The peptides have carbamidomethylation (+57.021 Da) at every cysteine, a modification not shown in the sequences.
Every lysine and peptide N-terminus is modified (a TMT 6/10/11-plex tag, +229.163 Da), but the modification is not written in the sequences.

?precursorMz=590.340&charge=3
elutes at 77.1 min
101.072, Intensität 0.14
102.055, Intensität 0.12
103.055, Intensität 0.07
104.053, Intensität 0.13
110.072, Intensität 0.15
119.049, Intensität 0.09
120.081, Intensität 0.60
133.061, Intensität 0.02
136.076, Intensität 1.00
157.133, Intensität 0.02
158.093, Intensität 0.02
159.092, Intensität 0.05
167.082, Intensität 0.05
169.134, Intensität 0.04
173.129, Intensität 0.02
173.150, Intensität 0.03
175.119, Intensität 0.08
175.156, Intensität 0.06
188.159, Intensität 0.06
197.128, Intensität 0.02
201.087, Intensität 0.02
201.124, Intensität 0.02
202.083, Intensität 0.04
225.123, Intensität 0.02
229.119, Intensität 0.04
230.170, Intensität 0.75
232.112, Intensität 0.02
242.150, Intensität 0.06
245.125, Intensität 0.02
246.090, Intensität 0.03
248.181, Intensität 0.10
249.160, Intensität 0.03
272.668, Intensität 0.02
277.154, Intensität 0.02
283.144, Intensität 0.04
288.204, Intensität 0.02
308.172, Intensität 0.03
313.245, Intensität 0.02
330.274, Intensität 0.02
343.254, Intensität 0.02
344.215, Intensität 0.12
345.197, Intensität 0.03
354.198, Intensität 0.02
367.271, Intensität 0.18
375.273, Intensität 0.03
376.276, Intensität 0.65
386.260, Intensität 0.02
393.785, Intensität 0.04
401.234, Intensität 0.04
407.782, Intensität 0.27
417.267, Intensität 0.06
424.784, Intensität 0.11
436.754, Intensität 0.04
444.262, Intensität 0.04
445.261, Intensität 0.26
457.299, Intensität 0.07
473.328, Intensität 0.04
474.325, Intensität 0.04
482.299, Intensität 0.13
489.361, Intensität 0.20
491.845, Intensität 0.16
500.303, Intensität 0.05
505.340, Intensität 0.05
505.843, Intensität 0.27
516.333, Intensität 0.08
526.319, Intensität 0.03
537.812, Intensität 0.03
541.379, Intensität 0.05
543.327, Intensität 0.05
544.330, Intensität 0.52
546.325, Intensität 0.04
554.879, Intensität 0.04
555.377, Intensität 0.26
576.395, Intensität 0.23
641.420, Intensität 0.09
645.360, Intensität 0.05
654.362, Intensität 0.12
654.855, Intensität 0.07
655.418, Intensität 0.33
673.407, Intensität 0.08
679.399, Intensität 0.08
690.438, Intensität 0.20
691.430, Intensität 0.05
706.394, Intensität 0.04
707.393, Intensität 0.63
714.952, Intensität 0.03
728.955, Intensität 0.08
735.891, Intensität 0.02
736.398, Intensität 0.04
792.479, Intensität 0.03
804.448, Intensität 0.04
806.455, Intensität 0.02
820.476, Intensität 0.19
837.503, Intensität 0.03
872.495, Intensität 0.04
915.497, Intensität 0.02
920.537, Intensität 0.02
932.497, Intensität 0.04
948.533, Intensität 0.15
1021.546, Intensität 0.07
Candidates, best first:
* NTVYLQMNSLK - very high, 99%
Cleavages seen: 10 of 10 | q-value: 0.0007 | From protein: IgH variable region (A0A291NGX5) | Protein's organism: Felis catus
Peak annotations: 101.072 = Q immonium, 104.053 = M immonium, 136.076 = Y immonium, 173.129 = TV-CO internal, 201.124 = TV internal, 202.083 = NS internal, 230.170 = whole tag, 242.150 = LQ internal, 246.090 = MN internal, 249.160 = YL-CO internal, 277.154 = YL internal, 344.215 = b1, 376.276 = y1, 417.267 = a2, 445.261 = b2, 489.361 = y2, 516.333 = a3, 526.319 = b3-H2O, 544.330 = b3, 576.395 = y3, 654.362 = y9-NH3²⁺, 673.407 = y4-NH3, 679.399 = a4, 690.438 = y4, 707.393 = b4, 792.479 = a5, 804.448 = y5-NH3, 820.476 = b5, 920.537 = a6, 948.533 = b6

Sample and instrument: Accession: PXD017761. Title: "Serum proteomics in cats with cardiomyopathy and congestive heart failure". The sample derives from Felis catus. The sample: material: serum. Cleavage enzyme: trypsin. Instrument = Q Exactive.